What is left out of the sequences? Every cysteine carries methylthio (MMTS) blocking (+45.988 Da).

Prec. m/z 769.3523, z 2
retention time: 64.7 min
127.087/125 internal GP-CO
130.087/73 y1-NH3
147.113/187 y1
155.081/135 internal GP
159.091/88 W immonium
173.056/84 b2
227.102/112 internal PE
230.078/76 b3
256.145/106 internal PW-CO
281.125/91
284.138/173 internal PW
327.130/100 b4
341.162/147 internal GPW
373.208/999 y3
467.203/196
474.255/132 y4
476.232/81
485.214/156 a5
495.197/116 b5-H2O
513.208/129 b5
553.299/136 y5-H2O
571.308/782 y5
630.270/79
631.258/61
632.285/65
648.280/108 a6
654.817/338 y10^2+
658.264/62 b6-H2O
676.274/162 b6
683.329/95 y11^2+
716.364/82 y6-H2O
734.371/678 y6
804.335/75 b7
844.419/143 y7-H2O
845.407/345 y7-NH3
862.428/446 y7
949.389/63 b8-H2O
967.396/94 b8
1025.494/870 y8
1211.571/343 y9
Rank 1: GDGPWYQYPTPEK
How sure: 0.99
Modified residues: none | Molecular formula: C72H96N16O22 | Calculated monoisotopic mass: 1536.6885 Da | Precursor error: +1.0 ppm | Intensity explained: 93% | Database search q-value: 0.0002 | Protein: NADH dehydrogenase [ubiquinone] 1 beta subcomplex subunit 5, mitochondrial (Ndufb5, D4A565) | Measured neutral mass: 1536.690 Da | Order not shown by the fragments: G1-D2, P11-E12

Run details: Organism of origin: Rattus norvegicus. The study asks how a spontaneous nonsense mutation in the Tuft1 gene, found in the BXH6 recombinant inbred rat strain, affects glucose and lipid metabolism. Liver proteomes of four wild-type and four Tuft1 mutant BXH6 rats were compared by label-free DDA proteomics. Proteins were subjected to digestion with trypsin. Acquired on Orbitrap Exploris 480 with HCD.